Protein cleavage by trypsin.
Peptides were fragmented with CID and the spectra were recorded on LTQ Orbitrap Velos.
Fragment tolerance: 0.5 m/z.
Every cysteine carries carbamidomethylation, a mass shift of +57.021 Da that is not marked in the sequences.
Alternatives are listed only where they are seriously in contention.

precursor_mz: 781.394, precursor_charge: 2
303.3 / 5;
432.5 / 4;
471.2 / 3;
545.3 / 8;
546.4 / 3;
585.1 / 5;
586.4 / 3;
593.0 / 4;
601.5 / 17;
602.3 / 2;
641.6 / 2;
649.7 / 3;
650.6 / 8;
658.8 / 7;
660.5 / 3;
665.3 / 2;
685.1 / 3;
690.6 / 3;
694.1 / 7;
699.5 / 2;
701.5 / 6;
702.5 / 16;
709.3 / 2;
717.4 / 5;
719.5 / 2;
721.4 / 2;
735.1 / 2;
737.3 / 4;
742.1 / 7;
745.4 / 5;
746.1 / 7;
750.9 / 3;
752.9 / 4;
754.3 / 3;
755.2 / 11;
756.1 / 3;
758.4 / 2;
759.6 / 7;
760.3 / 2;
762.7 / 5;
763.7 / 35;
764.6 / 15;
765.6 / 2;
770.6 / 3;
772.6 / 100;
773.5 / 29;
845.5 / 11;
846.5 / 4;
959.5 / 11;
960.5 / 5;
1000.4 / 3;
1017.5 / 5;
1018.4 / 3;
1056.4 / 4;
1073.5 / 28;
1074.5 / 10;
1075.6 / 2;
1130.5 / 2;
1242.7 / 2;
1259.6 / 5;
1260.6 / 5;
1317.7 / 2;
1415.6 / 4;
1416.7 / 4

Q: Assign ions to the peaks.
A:
parent-H2O²⁺	772.6
y11	1073.5
y12²⁺	601.5
y14²⁺	702.5
y9	845.5
y10	959.5
y11+i	1074.5
y5	545.3
y7	701.5
y10+i	960.5
y3	303.3
b11	1017.5
b7	717.4
b13	1259.6
b15	1415.6
b15+i	1416.7
y9+i	846.5
y5+i	546.4
b6-NH3	586.4
b11+i	1018.4
b5-H2O	471.2
b11-NH3	1000.4
b13-NH3	1242.7
b12	1130.5

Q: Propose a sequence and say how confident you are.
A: GTSDKNNGSGVLEGVK
Certainty: secure, 99%
Runners-up: nothing close

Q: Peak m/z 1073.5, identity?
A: m/z 1073.5 is labelled y11, which refers to the last 11 residues (NNGSGVLEGVK), charge 1+.

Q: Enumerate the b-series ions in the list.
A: b7, b11, b12, b13 and b15.

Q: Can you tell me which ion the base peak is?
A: Ion: parent-H2O²⁺. m/z: 772.6. Corresponds to the whole peptide after loss of water.

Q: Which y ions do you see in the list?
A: y3, y5, y7, y9, y10, y11, y12 and y14.